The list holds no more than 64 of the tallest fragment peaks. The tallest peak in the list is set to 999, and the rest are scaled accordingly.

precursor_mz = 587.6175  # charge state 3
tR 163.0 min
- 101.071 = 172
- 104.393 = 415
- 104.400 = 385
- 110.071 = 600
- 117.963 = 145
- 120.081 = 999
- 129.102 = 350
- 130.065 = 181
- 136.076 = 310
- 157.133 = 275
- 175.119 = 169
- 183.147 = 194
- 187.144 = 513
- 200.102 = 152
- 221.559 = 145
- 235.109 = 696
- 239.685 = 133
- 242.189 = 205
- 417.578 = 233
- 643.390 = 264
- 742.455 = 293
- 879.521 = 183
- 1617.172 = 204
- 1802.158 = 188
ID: DFGGDENFHVLAVNAR - strong
Mass error: +1.6 ppm | Backbone bonds with an ion: 4 of 15 | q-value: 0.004 | Order not fixed by the main ion series: D1-F8, L11-A15
Peaks accounted for: 175.12 y1 | 643.39 y6 | 742.46 y7 | 879.52 y8 | 235.11 a2 | 110.07 immonium H | 120.08 immonium F

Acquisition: Sample source (organism): Bordetella bronchiseptica. Proteins were proteolysed with trypsin. The instrument used was Q Exactive.